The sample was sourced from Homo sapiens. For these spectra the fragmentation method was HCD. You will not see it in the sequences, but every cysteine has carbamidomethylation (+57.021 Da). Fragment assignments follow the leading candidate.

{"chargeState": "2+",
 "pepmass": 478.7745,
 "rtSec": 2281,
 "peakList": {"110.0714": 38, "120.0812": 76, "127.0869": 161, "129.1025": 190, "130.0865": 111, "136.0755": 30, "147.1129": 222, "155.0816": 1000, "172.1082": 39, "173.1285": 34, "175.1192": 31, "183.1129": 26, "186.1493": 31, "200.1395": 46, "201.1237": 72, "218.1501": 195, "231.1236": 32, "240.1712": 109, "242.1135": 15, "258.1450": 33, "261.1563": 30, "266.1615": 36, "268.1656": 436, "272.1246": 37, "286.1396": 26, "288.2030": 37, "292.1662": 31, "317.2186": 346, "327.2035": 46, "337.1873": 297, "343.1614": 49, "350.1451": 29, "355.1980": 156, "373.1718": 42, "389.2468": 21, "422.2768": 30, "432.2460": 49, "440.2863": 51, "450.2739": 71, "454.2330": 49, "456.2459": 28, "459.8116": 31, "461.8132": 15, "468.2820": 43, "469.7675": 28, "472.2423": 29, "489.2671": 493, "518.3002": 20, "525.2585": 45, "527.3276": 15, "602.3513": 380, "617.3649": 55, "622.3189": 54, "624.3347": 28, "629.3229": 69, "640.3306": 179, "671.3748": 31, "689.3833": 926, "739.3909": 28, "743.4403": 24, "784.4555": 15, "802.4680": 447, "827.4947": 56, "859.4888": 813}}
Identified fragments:
147.11: y1
218.15: y2
317.22: y3
432.25: y4
489.27: y5
602.35: y6
689.38: y7
802.47: y8
859.49: y9
155.08: b2
268.17: b3
355.20: b4
468.28: b5
640.33: b7
129.10: y1-18
130.09: y1-17
200.14: y2-18
201.12: y2-17
472.24: y5-17
671.37: y7-18
784.46: y8-18
337.19: b4-18
450.27: b5-18
622.32: b7-18
127.09: a2
240.17: a3
327.20: a4
440.29: a5
469.77: prec-18(2+)
258.15: int. GLS
272.12: int. GDV
286.14: int. IGD
343.16: int. GDVA
373.17: int. SIGD
Proposed sequence: PGLSIGDVAK
Probability correct: 70%
Also possible: PGISIGDVAK (25%)
Neutral mass: 955.534 Da